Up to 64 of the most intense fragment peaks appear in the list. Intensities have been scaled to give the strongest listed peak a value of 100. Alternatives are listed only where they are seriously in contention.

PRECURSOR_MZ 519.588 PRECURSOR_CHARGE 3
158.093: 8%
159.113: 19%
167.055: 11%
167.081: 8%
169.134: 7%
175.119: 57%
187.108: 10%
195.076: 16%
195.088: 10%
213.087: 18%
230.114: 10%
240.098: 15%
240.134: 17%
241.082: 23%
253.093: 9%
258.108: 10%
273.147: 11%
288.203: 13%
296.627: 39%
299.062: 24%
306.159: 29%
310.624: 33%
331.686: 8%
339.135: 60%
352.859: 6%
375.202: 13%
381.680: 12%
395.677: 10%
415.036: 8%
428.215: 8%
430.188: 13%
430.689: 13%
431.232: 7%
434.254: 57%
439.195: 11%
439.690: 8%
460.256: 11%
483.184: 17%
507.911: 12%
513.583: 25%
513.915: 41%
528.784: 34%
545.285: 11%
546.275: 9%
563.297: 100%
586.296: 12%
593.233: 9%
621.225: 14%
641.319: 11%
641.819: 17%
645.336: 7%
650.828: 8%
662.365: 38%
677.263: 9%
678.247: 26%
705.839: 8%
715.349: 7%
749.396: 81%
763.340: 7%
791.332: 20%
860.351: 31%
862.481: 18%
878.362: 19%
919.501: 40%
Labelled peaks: 175.119 = y1 | 306.159 = y2 | 434.254 = y3 | 563.297 = y4 | 662.365 = y5 | 331.686 = y5 2+ | 749.396 = y6 | 375.202 = y6 2+ | 862.481 = y7 | 919.501 = y8 | 460.256 = y8 2+ | 528.784 = y9 2+ | 586.296 = y10 2+ | 258.108 = b2 | 158.093 = y1-NH3 | 545.285 = y4-H2O | 546.275 = y4-NH3 | 273.147 = y4-H2O 2+ | 645.336 = y5-NH3 | 641.319 = y11-H2O 2+ | 641.819 = y11-NH3 2+ | 705.839 = y12-H2O 2+ | 240.098 = b2-H2O | 241.082 = b2-NH3 | 483.184 = b4-H2O | 621.225 = b5-NH3 | 310.624 = b5-H2O 2+ | 677.263 = b6-H2O | 678.247 = b6-NH3 | 339.135 = b6-H2O 2+ | 791.332 = b7-NH3 | 395.677 = b7-H2O 2+ | 878.362 = b8-NH3 | 439.195 = b8-H2O 2+ | 230.114 = a2 | 513.583 = prec-H2O 3+ | 513.915 = prec-NH3 3+ | 159.113 = int. SV-CO | 187.108 = int. SV | 195.088 = int. HG | 253.093 = int. DH
Best match: QEQDHGLSVEKMR
Est. probability: 0.99
Elemental formula: C63H105N21O23S
Calculated mass: 1555.7413 Da
Cleavages seen: 11 of 12
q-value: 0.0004
Precursor neutral mass: 1555.742 Da
Order taken from the database: Q1-E2

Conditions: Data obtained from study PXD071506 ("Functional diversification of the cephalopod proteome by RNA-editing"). Species in the dataset: Homo sapiens and Doryteuthis pealeii. The digestion used trypsin. For these measurements the instrument was Orbitrap Exploris 480 and fragmentation was done by HCD.